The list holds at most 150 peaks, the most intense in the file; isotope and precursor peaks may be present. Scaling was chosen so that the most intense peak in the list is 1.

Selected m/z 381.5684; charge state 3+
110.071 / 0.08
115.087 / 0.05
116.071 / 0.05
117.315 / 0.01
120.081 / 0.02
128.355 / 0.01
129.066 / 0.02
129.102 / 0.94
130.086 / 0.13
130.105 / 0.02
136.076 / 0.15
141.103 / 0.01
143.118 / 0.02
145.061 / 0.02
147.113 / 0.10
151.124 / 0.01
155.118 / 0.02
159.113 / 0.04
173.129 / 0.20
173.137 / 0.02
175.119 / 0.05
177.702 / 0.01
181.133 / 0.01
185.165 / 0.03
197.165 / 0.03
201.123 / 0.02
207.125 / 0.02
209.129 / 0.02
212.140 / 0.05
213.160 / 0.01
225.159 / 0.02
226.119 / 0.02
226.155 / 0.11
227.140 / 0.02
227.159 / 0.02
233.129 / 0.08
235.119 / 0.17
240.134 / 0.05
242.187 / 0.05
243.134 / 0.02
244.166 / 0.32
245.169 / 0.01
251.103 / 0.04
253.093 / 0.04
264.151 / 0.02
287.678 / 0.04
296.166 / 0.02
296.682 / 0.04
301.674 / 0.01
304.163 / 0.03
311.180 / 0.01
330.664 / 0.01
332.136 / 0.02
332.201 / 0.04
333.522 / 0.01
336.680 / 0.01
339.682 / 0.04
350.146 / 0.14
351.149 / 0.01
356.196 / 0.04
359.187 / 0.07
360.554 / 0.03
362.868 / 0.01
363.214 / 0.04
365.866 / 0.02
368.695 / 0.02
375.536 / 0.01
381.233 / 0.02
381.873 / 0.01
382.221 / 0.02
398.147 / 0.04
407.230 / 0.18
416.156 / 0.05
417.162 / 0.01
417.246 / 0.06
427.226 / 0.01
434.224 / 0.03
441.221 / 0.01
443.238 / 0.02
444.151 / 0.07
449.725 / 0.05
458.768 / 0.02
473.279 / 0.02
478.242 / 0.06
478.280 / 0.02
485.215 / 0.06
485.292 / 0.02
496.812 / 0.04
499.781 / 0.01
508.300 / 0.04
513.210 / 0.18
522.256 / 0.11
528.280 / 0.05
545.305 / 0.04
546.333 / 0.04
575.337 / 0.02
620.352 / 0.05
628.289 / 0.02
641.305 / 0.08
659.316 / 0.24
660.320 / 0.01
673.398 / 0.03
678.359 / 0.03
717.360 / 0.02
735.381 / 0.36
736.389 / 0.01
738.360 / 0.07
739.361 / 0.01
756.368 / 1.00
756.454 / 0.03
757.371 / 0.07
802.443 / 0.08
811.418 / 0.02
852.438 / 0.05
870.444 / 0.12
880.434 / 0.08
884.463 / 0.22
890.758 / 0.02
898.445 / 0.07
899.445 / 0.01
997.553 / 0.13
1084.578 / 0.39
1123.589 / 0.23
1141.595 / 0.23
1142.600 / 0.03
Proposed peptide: KVIEKQLER (high)
Mods: none; Share of listed intensity explained: 5%; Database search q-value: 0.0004; Precursor neutral mass: 1141.683 Da
Peak assignments: y6 (802.443), y3 (417.246), y4-NH3 (528.280), y1 (175.119), y4 (545.305), y2 (304.163), y5 (673.398), y4-H2O++ (264.151), y3++ (209.129), b4-NH3++ (227.140)
Apparently also in the isolation window: GSLKPHDYPK (3+), giving b2 (145.061), y1 (147.113), y2 (244.166), y3 (407.230), y4 (522.256), b6 (620.352), y5 (659.316), b7 (735.381), y6 (756.368), y7 (884.463), b8 (898.445), y8 (997.553), y9 (1084.578)

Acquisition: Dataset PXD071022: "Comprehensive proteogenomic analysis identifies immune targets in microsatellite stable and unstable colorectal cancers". organism=Homo sapiens. Sample conditions: material: primary tumor tissue (colon); clinical group: colorectal adenocarcinoma; extract: HLA class I peptides (W6/32 immunoprecipitation). Was there a digestion step? No, the peptides were measured without protease treatment. Instrument = Orbitrap Ascend.